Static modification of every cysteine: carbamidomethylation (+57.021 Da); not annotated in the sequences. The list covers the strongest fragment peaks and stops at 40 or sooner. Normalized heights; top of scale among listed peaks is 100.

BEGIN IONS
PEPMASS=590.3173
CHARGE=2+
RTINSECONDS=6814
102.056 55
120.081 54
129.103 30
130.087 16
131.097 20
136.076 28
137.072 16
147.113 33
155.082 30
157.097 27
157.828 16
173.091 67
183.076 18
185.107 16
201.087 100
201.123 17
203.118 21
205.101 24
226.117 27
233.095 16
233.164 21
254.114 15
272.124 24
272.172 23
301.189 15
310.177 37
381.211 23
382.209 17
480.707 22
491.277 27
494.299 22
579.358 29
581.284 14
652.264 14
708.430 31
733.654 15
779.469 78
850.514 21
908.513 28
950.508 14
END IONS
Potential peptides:
#1 EAAEATLLAYK (prob. 0.99)
PTMs: none
Error: +1.5 ppm
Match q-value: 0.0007
Observed mass: 1178.620 Da
Peak assignments: 201.087 b2; 779.469 y7; 173.091 a2; 102.056 a1; 310.177 y2; 147.113 y1; 708.430 y6; 129.103 y1-H2O; 136.076 Y immonium; 908.513 y8; 272.124 b3; 381.211 y3; 494.299 y4; 183.076 b2-H2O; 130.087 y1-NH3; 254.114 b3-H2O

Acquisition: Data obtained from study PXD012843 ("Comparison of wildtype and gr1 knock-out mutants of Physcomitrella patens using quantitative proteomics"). Source species: Physcomitrium patens. Sample conditions: material: protonema; treatment: high light; time: 1 h; mixed genotypes: wild type background (plastid roGFP2 sensor line) and gr1 knockout. The proteins had been digested by trypsin. Setup: Q Exactive, HCD.